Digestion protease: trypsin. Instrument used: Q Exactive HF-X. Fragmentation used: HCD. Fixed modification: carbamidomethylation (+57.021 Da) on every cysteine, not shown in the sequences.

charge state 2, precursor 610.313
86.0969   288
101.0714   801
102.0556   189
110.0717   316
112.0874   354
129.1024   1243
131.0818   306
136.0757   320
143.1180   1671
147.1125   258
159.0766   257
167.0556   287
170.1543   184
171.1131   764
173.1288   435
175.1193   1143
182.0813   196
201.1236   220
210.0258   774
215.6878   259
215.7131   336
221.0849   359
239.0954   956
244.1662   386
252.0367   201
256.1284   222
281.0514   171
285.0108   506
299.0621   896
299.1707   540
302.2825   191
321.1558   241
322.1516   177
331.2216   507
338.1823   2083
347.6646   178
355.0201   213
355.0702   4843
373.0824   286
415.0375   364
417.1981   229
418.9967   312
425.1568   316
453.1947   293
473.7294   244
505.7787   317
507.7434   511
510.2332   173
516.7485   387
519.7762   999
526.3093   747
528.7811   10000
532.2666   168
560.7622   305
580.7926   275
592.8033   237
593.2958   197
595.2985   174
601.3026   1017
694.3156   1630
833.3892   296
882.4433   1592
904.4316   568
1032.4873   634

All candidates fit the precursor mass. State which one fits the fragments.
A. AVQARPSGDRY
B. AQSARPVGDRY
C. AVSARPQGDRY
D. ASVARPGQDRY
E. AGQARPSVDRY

Answer A: AVQARPSGDRY. b and y ions that find a matching peak: 10 for A, 5 for B, 6 for C, 5 for D and 4 for E.

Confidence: near certain, 99%
Peaks accounted for: 182.0813 [y1 +Y], 338.1823 [y2 +R], 510.2332 [y4 +GD], 694.3156 [y6 +PS], 347.6646 [y6++], 171.1131 [b2 +AV], 299.1707 [b3 +Q], 526.3093 [b5 +AR], 882.4433 [b9], 519.7762 [b10++ +R], 321.1558 [y2-NH3], 833.3892 [y7-NH3], 417.1981 [y7-NH3++], 904.4316 [y8-NH3], 1032.4873 [y9-NH3], 516.7485 [y9-NH3++], 143.1180 [a2], 601.3026 [precursor-H2O++], 101.0714 [immonium Q], 112.0874 [immonium R-NH3], 136.0757 [immonium Y]